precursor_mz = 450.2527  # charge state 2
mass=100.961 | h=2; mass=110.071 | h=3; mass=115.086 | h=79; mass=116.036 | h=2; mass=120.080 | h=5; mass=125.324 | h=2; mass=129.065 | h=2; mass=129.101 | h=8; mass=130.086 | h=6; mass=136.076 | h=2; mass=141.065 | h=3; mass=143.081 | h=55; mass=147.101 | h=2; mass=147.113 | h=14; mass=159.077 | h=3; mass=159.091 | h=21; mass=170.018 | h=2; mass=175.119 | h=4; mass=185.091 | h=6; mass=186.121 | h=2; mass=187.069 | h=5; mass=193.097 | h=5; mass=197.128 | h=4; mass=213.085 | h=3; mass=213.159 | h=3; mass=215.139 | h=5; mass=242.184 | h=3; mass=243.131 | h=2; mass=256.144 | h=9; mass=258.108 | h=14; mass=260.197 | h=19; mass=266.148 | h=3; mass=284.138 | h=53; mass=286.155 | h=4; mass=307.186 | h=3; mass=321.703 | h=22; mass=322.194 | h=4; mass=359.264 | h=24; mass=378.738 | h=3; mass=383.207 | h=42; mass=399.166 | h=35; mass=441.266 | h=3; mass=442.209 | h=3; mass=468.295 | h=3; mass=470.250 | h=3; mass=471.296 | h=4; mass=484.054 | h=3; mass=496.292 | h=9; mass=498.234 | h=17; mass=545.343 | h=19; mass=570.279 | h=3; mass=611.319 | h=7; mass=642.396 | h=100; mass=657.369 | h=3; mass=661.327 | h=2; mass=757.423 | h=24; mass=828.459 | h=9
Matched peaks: {"a2+": 115.086, "y1-H2O+": 129.101, "y1-NH3+": 130.086, "b2+": 143.081, "y1+": 147.113, "int. AD-CO": 159.077, "immonium W": 159.091, "int. DP-CO": 185.091, "int. AD": 187.069, "int. DP": 213.085, "int. VL": 213.159, "y2-H2O+": 242.184, "int. PW-CO": 256.144, "b3+": 258.108, "y2+": 260.197, "int. PW": 284.138, "int. WV": 286.155, "y5++": 321.703, "y3+": 359.264, "int. PWV": 383.207, "int. DPW": 399.166, "int. PWVL": 496.292, "int. DPWV": 498.234, "y4+": 545.343, "y5+": 642.396, "y6+": 757.423, "y7+": 828.459}
Top candidate: AADPWVLK (secure, 99%)
Mods: none
Formula: C43H66N10O11
Precursor mass error: -0.5 ppm
Intensity explained: 87%
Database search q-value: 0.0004
Order taken from the database: none

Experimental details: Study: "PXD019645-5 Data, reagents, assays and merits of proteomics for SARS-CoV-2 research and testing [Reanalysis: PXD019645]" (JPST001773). Cell lysate digested and fractionated offline (about 48 fractions); fractions analysed by LC-MS/MS on an Orbitrap Fusion Lumos, processed with MaxQuant. The digesting enzyme was trypsin. Spectrometer: Orbitrap Fusion Lumos.